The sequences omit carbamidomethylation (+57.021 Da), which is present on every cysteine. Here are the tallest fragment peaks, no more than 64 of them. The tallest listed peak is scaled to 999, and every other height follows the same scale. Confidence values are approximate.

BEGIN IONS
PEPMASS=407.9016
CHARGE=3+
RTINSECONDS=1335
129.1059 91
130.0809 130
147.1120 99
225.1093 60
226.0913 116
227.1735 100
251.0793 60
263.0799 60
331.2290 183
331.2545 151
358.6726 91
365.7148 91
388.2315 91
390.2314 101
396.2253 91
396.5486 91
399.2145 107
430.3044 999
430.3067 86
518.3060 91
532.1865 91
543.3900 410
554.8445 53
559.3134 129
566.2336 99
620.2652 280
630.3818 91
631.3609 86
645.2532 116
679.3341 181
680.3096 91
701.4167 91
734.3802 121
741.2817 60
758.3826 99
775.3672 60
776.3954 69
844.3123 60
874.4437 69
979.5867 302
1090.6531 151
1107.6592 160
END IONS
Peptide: NQDHALIVALK, 0.99
Formula: C54H92N16O16
Precursor mass error: -3.9 ppm
Matched intensity: 41%
Protein match: Proteasome subunit alpha type-1 (T265_07486, A0A074ZCG0)
Location: 40-50
Observed mass: 1220.683 Da
Annotated peaks: 147.1120 y1, 331.2290 y3, 430.3044 y4, 543.3900 y5, 566.2336 b5, 775.3672 b7-17, 874.4437 b8-17, 979.5867 y9, 1107.6592 y10

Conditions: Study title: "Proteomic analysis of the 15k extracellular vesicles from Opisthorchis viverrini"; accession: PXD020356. Sample species: Opisthorchis viverrini. Sample details: material: extracellular vesicles pelleting at 15,000 g (microvesicles); extract: EV cargo (luminal) proteins. The peptides result from digestion with trypsin. Run on TripleTOF 6600.